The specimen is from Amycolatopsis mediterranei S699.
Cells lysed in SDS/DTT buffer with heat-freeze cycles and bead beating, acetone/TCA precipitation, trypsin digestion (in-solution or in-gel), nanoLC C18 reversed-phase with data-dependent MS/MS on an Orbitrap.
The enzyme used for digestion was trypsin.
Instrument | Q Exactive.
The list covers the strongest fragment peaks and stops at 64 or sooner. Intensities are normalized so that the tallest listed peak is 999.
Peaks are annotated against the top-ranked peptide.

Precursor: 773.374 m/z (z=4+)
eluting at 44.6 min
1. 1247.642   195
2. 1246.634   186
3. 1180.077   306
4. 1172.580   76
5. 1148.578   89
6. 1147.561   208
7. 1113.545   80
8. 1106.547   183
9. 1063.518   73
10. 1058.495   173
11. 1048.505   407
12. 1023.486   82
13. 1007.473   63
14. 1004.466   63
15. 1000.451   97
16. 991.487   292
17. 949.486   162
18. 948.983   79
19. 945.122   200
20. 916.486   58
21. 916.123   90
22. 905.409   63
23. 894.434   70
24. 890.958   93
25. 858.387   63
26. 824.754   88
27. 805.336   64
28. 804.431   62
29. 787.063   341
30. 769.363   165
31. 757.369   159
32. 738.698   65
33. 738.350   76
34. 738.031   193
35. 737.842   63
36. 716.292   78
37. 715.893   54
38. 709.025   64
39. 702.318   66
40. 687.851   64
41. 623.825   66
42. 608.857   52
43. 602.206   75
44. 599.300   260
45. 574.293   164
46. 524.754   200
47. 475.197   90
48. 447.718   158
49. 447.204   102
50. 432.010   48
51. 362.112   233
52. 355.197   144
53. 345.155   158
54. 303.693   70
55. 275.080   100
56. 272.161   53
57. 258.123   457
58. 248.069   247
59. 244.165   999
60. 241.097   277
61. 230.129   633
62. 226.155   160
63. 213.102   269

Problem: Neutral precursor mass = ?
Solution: It is 3089.467 Da, since (m/z − 1.00728) × 4 gives that value.

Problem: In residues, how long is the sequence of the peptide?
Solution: Length: 29 residues.

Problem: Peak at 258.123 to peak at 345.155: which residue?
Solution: Subtraction gives 87.032, which matches the residue mass of serine (S) (87.032).

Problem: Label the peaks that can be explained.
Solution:
y(2)	244.165
a(2)	230.129
b(2)	258.123
y(10)	1048.505
y(23)^3	787.063
y(23)^2	1180.077
y(9)	991.487
y(5)	599.300
int SC[Carbamidomethyl]	248.069
int SC[Carbamidomethyl]N	362.112
y(11)	1147.561
y(10)^2	524.754
y(27)^3	945.122
y(12)+i	1247.642
y(22)^3	738.031
y(12)	1246.634
y(22)^2	1106.547
y(11)^2	574.293
y(2)-H2O	226.155
y(7)	757.369
b(3)	345.155
y(8)^2	447.718
y(3)-H2O	355.197
int C[Carbamidomethyl]N	275.080
y(18)^2	890.958
int SC[Carbamidomethyl]NI	475.197
y(26)^3	916.123
y(24)^3	824.754
b(5)-NH3	602.206
y(8)	894.434
y(12)^2	623.825
y(21)^3	709.025
y(14)^2	715.893

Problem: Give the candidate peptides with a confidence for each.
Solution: WASC[Carbamidomethyl]NIFSTQDHAAAAIVVGPHGTPEEPK (prob. 99%)

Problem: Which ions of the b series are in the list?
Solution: b2 and b3.

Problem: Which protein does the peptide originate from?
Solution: Adenosylhomocysteinase (ahcY, A0A9R0UD78), residues 87 to 115.

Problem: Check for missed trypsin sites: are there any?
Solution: Zero.

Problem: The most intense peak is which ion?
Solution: The peak at m/z 244.165 comes from y(2), that is, the last 2 residues (PK), charge 1+.